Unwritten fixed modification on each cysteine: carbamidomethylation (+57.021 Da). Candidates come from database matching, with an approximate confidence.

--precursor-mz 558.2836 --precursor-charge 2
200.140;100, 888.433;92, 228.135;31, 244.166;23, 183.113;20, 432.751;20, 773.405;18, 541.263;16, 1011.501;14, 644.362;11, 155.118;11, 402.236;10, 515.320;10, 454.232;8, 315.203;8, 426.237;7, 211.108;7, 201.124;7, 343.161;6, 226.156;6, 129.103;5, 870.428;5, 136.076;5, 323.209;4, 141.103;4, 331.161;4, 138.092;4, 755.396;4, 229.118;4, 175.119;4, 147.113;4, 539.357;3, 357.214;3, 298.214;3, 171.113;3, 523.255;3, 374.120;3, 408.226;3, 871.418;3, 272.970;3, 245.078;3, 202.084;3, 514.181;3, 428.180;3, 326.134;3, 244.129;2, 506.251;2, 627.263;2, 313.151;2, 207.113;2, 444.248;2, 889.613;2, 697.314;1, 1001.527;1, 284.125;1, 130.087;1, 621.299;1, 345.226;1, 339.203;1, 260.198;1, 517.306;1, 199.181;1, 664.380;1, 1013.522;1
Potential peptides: {"NLDEQ[Deamidated]LSAPK": 0.99}
Formula: C47H78N12O19
Mass error: +1.8 ppm
Backbone bonds with an ion: 8 of 9
Protein match: CCR4-NOT transcription complex subunit 1 (CNOT1, A5YKK6)
Location: 1311-1320
Protein's organism: Homo sapiens
Precursor neutral mass: 1114.553 Da
Order not fixed by the main ion series: N1-L2
Marked peaks:
| m/z | ion |
|---|---|
| 147.11 | y1 |
| 244.17 | y2 |
| 315.20 | y3 |
| 402.24 | y4 |
| 515.32 | y5 |
| 644.36 | y6 |
| 773.41 | y7 |
| 888.43 | y8 |
| 228.14 | b2 |
| 343.16 | b3 |
| 129.10 | y1-H2O |
| 130.09 | y1-NH3 |
| 226.16 | y2-H2O |
| 755.40 | y7-H2O |
| 870.43 | y8-H2O |
| 211.11 | b2-NH3 |
| 326.13 | b3-NH3 |
| 200.14 | a2 |
| 183.11 | internal LS-H2O |
| 201.12 | internal LS |
| 229.12 | internal LD |
| 245.08 | internal DE |
| 374.12 | internal DEQ[Deamidated] |

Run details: Sample species: Homo sapiens. Digestion: trypsin. Note that fragmentation was by HCD.